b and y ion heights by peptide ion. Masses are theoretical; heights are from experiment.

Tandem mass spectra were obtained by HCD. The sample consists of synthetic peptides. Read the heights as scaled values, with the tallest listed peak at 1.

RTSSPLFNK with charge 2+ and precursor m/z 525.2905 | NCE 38
147.113|0.27 (y1)
261.156|0.34 (y2)
265.140|0.07 (b5(2+))
345.188|0.03 (b3)
408.224|0.12 (y3)
432.220|0.57 (b4)
529.273|0.06 (b5)
618.361|0.02 (y5)
642.357|1.00 (b6)
789.425|0.37 (b7)
903.468|0.16 (b8)

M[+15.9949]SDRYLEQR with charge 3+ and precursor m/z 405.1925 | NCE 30
175.119|0.55 (y1)
303.178|1.00 (y2)
432.220|0.99 (y3)
432.738|0.53 (y6(2+))
490.251|0.55 (y7(2+))
533.767|0.97 (y8(2+))
545.304|0.24 (y4)
708.367|0.18 (y5)

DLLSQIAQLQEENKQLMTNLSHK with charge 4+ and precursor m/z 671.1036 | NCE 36
147.113|0.05 (y1)
229.118|1.00 (b2)
284.172|0.14 (y2)
342.202|0.21 (b3)
350.193|0.02 (y6(2+))
371.204|0.18 (y3)
415.713|0.03 (y7(2+))
429.234|0.06 (b4)
472.255|0.02 (y8(2+))
484.288|0.05 (y4)
536.284|0.02 (y9(2+))
557.293|0.04 (b5)
598.331|0.09 (y5)
600.332|0.03 (y10(2+))
647.667|0.01 (y16(3+))
657.353|0.04 (y11(2+))
670.377|0.04 (b6)
671.346|0.05 (y17(3+))
699.378|0.21 (y6)
709.041|0.03 (y18(3+))
721.875|0.04 (y12(2+))
741.414|0.02 (b7)
751.727|0.01 (y19(3+))
780.737|0.03 (y20(3+))
786.396|0.12 (y13(2+))
818.432|0.01 (y21(3+))
830.419|0.17 (y7)
850.425|0.13 (y14(2+))
869.473|0.01 (b8)
906.967|0.21 (y15(2+))
926.494|0.01 (b16(2+))
943.503|0.09 (y8)
970.997|0.12 (y16(2+))
1006.515|0.36 (y17(2+))
1063.057|0.18 (y18(2+))
1071.562|0.05 (y9)
1170.602|0.02 (y20(2+))

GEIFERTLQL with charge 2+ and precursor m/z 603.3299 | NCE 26
132.102|0.09 (y1)
187.071|0.33 (b2)
260.160|0.20 (y2)
300.155|0.28 (b3)
373.245|0.02 (y3)
417.211|0.03 (b7(2+))
447.224|0.03 (b4)
453.756|0.03 (y7(2+))
473.753|0.06 (b8(2+))
510.298|0.10 (y8(2+))
537.783|0.13 (b9(2+))
630.393|0.13 (y5)
732.367|0.09 (b6)
759.436|0.39 (y6)
833.415|0.14 (b7)
906.504|1.00 (y7)
946.499|0.63 (b8)
1019.588|0.26 (y8)
1074.558|0.21 (b9)

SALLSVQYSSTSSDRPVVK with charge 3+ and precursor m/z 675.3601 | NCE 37
147.113|0.28 (y1)
159.076|0.69 (b2)
173.128|0.09 (y3(2+))
246.181|0.22 (y2)
272.160|1.00 (b3)
385.245|0.04 (b4)
442.302|0.14 (y4)
472.277|0.04 (b5)
538.291|0.08 (y10(2+))
581.807|0.14 (y11(2+))
598.404|0.39 (y5)
663.338|0.31 (y12(2+))
713.430|0.08 (y6)
727.368|0.24 (y13(2+))
776.902|0.09 (y14(2+))
800.462|0.17 (y7)
820.418|0.28 (y15(2+))
876.960|0.10 (y16(2+))
887.495|0.37 (y8)
988.542|0.36 (y9)
1075.574|0.50 (y10)
1162.606|0.84 (y11)
1325.670|0.63 (y12)
1453.728|0.19 (y13)

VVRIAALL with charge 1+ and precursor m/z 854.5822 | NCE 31
199.144|0.16 (b2)
355.245|1.00 (b3)
468.329|0.27 (b4)
610.404|0.56 (b6)
656.445|0.18 (y6)
723.488|0.89 (b7)